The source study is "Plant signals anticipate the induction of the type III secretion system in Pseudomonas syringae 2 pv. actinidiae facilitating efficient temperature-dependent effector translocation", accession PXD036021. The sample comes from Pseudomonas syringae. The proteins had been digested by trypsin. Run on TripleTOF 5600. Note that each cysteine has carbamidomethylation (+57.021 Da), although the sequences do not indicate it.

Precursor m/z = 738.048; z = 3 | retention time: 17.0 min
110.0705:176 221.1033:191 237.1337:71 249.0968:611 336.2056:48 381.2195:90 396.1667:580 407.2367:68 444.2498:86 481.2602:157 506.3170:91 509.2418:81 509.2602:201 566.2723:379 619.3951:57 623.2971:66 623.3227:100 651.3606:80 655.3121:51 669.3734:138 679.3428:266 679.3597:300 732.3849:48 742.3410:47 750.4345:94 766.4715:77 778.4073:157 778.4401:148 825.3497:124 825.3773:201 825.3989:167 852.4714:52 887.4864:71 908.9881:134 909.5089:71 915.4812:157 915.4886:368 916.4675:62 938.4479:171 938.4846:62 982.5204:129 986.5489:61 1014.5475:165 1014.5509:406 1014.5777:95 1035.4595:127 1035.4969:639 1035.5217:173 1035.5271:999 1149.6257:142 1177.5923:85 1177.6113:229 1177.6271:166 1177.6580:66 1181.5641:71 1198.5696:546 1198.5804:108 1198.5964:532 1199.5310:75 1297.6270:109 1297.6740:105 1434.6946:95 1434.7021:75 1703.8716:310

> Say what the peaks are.
110.0705 [imm H] | 221.1033 [a2] | 237.1337 [int. VH] | 249.0968 [b2] | 336.2056 [int. VHV] | 381.2195 [y3] | 396.1667 [b3] | 509.2418 [b4] | 509.2602 [y9-H2O^2+] | 566.2723 [b5] | 623.3227 [y5] | 651.3606 [a6] | 679.3597 [b6] | 750.4345 [a7] | 778.4401 [b7] | 825.3773 [y7] | 887.4864 [a8] | 908.9881 [y16^2+] | 915.4812 [b8] | 916.4675 [b16^2+] | 938.4479 [y8] | 982.5204 [y17^2+] | 1014.5509 [b9] | 1035.5217 [y9] | 1149.6257 [a10] | 1177.6113 [b10] | 1181.5641 [y10-NH3] | 1198.5696 [y10] | 1297.6270 [y11] | 1434.7021 [y12] | 1703.8716 [b15]

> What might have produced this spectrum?
(-17.03)-QHFLGLVHVYPISDNQSFK (prob. 0.99)

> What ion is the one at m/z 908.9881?
Assignment for m/z 908.9881: y16^2+, i.e. the last 16 residues (LGLVHVYPISDNQSFK), charge 2+.

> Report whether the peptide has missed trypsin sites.
Zero missed sites.